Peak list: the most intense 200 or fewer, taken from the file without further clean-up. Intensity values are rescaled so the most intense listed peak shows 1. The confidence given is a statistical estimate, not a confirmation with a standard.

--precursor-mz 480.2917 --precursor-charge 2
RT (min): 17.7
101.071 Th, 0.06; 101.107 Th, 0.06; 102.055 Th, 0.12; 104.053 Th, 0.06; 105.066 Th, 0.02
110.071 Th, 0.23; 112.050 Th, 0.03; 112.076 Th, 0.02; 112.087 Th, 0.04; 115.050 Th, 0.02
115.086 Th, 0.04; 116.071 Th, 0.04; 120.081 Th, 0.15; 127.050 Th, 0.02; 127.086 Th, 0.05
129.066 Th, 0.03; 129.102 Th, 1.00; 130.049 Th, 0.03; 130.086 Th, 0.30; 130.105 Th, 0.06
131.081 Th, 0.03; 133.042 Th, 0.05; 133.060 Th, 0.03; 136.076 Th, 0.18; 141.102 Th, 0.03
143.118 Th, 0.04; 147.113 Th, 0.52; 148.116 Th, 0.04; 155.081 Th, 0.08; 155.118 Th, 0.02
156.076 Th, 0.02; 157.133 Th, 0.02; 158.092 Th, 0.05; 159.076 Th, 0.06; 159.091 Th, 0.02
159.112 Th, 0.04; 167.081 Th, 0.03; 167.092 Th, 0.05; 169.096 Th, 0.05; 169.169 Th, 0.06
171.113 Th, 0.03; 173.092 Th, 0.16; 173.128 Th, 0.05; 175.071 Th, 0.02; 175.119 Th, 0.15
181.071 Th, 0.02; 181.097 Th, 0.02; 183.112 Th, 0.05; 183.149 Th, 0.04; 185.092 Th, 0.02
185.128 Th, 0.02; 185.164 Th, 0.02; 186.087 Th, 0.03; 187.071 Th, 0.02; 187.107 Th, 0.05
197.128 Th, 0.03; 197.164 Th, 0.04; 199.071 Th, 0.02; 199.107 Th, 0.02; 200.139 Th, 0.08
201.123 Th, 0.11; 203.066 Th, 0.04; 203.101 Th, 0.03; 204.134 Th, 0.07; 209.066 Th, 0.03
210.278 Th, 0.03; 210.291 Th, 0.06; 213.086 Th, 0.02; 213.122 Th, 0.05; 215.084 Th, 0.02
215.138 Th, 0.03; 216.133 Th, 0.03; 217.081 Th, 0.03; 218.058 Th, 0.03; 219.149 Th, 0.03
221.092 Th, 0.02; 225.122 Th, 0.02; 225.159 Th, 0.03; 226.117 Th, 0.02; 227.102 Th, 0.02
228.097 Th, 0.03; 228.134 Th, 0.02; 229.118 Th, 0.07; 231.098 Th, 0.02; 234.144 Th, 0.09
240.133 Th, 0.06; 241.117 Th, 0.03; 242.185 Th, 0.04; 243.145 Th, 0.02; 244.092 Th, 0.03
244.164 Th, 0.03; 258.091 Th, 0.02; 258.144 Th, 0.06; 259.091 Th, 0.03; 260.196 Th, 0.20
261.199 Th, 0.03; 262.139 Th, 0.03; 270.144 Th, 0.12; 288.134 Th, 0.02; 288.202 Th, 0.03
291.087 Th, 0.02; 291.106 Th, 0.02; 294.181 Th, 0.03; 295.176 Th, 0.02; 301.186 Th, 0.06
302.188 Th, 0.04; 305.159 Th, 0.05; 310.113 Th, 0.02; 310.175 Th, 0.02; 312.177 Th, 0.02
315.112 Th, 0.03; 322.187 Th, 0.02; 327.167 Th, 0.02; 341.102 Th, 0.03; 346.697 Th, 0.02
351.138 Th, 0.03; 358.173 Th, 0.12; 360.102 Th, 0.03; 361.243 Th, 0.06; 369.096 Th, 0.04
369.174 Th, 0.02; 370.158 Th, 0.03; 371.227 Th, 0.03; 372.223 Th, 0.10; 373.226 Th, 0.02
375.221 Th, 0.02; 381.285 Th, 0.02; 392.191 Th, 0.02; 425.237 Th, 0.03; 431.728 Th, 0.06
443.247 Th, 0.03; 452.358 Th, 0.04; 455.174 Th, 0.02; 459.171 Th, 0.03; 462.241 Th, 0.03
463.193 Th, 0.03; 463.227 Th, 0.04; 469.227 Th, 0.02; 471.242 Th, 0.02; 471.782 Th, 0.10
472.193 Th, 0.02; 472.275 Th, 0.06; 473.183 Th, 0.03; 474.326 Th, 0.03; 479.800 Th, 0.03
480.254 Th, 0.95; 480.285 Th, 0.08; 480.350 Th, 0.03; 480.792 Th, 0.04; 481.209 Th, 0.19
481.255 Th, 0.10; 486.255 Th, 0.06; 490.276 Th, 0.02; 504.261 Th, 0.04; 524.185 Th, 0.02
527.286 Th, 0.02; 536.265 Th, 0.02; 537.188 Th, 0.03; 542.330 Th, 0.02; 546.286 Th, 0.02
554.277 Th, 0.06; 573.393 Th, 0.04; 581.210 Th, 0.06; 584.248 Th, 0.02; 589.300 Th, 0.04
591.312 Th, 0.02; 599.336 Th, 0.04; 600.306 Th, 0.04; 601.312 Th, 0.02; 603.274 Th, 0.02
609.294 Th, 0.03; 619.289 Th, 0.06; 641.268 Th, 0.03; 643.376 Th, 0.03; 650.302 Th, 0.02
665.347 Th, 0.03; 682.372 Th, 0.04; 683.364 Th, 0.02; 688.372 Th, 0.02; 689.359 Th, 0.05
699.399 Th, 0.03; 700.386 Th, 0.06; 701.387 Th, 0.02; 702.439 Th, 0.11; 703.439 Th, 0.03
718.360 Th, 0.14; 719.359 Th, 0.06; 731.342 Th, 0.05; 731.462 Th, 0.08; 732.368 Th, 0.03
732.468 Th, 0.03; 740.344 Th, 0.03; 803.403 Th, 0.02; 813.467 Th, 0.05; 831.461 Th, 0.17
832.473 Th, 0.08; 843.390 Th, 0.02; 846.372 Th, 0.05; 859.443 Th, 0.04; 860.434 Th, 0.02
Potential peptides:
- KEEVLTIK | 99%
Mods: none | Formula: C43H78N10O14 | Calculated monoisotopic mass: 958.5699 Da | Bonds covered: 6 of 7 | From protein: Endothelin-converting enzyme 1-like (LOC116288204, A0A6P8HDV5) | Observed mass: 958.569 Da | Peptide ends: one end was not made by the enzyme | Residues the ladder does not order: K1-E2
Fragment matches: 101.107 a1; 102.055 immonium E; 129.102 y1-H2O; 130.086 y1-NH3; 130.105 y1-H2O iso1; 147.113 y1; 148.116 y1 iso1; 240.133 b2-H2O; 241.117 b2-NH3; 242.185 y2-H2O; 258.144 b2; 260.196 y2; 261.199 y2 iso1; 361.243 y3; 369.174 b3-H2O; 370.158 b3-NH3; 443.247 internal EVLT; 469.227 b4-NH3; 471.242 internal EEVL; 471.782 prec-NH3++; 474.326 y4; 486.255 b4; 573.393 y5; 599.336 b5; 682.372 b6-H2O; 683.364 b6-NH3; 700.386 b6; 701.387 b6 iso1; 702.439 y6; 703.439 y6 iso1; 813.467 b7

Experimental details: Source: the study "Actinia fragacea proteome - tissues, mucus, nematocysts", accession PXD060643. Sample organism: Actinia fragacea. For digestion, trypsin was used. Tandem mass spectra were obtained on Q Exactive HF.